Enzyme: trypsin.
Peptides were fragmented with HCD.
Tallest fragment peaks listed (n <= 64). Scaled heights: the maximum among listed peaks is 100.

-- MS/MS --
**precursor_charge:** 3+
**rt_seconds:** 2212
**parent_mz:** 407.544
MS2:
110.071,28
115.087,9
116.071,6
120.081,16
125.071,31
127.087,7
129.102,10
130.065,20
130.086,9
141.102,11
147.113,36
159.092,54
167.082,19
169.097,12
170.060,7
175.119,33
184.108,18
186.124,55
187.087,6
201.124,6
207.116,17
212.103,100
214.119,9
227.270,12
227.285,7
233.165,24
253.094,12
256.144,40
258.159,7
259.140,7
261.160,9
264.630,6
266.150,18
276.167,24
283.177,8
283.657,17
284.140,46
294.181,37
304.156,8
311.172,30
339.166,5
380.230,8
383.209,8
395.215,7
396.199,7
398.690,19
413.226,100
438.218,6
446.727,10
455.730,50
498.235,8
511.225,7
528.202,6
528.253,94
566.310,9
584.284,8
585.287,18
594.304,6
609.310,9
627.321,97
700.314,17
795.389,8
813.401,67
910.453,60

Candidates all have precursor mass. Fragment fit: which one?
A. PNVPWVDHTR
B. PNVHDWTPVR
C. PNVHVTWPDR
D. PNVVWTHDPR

Option A, PNVPWVDHTR. b and y ion matches: 13 for A, 6 for B, 5 for C and 5 for D.

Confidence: 99%
Identified fragments: Imm-H = 110.071; Imm-W = 159.092; y1 = 175.119; a2 = 184.108; internal NV-CO = 186.124; y3 2+ = 207.116; b2 = 212.103; internal NV = 214.119; internal DH = 253.094; internal PW-CO = 256.144; y2-H2O = 258.159; y2-NH3 = 259.140; y4 2+ = 264.630; y2 = 276.167; a3 = 283.177; internal PW = 284.140; y7 3+ = 304.156; b3 = 311.172; internal VPW = 383.209; y3-H2O = 395.215; y3-NH3 = 396.199; y6-NH3 2+ = 398.690; y3 = 413.226; y7-H2O 2+ = 446.727; y7 2+ = 455.730; internal PWVD = 498.235; y4-NH3 = 511.225; y4 = 528.253; a5 = 566.310; b5 = 594.304; y5-H2O = 609.310; y5 = 627.321; y6-H2O = 795.389; y6 = 813.401; y7 = 910.453